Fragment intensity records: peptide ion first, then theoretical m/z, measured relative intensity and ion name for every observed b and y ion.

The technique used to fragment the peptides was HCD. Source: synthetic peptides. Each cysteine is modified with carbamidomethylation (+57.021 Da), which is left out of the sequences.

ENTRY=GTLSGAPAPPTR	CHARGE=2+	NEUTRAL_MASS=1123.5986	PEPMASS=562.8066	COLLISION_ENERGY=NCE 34
#m/e,RA %,Annotation
159.076,4,b2
175.119,10,y1
319.685,6,y6^2
355.203,1,y7^2
359.193,2,b4
373.219,2,y3
416.214,1,b5
470.272,17,y4
487.251,2,b6
541.309,4,y5
584.304,1,b7
638.362,100,y6
709.399,8,y7
766.421,27,y8
853.453,35,y9
950.494,1,b11
966.537,5,y10

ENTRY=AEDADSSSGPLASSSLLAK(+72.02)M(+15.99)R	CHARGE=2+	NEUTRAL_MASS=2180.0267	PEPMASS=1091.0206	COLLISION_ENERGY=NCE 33
#m/e,RA %,Annotation
175.119,84,y1
201.087,47,b2
316.114,56,b3
322.154,22,y2
502.178,32,b5
522.270,26,y3
593.308,72,y4
681.376,22,y12^2
706.392,25,y5
819.476,25,y6
906.508,24,y7
993.540,35,y8
1080.572,100,y9
1151.609,47,y10
1361.746,53,y12
1418.767,52,y13
1505.799,24,y14

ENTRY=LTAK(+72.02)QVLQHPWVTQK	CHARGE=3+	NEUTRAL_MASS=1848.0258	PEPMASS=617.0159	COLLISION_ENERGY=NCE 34
#m/e,RA %,Annotation
147.113,82,y1
215.139,41,b2
275.171,36,y2
286.176,22,b3
357.213,10,b6^2
376.219,41,y3
379.713,12,y6^2
475.287,15,y4
568.814,13,y9^2
661.367,10,y5
682.378,10,y11^2
758.420,100,y6
782.436,18,y12^2
817.954,28,y13^2
868.478,11,y14^2
895.478,24,y7
1023.537,13,y8
1136.621,35,y9
1235.690,23,y10
1363.748,8,y11

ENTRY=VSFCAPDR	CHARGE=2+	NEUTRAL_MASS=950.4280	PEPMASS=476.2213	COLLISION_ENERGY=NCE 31
#m/e,RA %,Annotation
175.119,65,y1
187.108,40,b2
290.146,5,y2
309.637,13,y5^2
334.176,2,b3
383.171,15,y6^2
387.199,44,y3
426.687,1,y7^2
458.236,100,y4
565.244,1,b5
618.266,99,y5
765.335,72,y6
777.324,1,b7
852.367,73,y7

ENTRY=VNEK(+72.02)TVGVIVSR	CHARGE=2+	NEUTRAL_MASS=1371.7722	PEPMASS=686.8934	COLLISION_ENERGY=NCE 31
#m/e,RA %,Annotation
175.119,82,y1
214.119,27,b2
262.151,31,y2
343.161,16,b3
361.219,22,y3
450.245,3,b8^2
474.303,23,y4
515.816,6,y9^2
543.277,15,b4
556.322,4,b10^2
573.372,2,y5
580.338,8,y10^2
630.393,78,y6
729.462,33,y7
743.393,4,b6
800.415,10,b7
830.509,100,y8
899.483,5,b8
1012.567,1,b9
1030.625,19,y9
1159.668,25,y10
1273.711,2,y11

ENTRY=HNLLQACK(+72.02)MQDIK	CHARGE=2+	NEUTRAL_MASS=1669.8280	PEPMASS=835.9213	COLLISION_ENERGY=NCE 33
#m/e,RA %,Annotation
147.113,34,y1
252.109,100,b2
260.197,35,y2
365.193,44,b3
375.224,15,y3
478.277,25,b4
503.282,17,y4
606.336,20,b5
634.323,21,y5
677.373,18,b6
834.439,8,y6